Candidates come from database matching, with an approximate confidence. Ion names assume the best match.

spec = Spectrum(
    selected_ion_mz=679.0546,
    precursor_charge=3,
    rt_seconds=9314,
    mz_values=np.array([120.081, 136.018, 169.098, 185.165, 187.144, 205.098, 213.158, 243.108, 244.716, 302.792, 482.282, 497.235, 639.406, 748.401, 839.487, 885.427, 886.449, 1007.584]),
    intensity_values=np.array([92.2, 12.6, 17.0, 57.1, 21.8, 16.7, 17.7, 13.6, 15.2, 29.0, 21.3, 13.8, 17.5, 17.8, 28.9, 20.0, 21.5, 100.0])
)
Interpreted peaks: y4 (482.28); y7 (839.49); y9 (1007.58); b2 (213.16); a2 (185.17); internal PA (169.10); internal NGA (243.11); Imm-F (120.08)
Proposed peptide: LVENGAIAFIPAPFLHAVR (0.60); alternatively another sequence or form (0.40)
Precursor neutral mass: 2034.142 Da

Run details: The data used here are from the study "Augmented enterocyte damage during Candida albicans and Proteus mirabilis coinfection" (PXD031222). Organisms in this study: Candida albicans and Proteus mirabilis HI4320. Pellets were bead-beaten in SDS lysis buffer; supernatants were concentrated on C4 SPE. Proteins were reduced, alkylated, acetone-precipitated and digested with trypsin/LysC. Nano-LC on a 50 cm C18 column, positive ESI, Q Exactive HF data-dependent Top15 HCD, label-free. Recorded for this sample: strain: HI4320; medium: KBM cell culture medium; treatment: none (unconditioned medium); time: 5 h. Proteolysis: trypsin. Spectra were acquired on Q Exactive HF.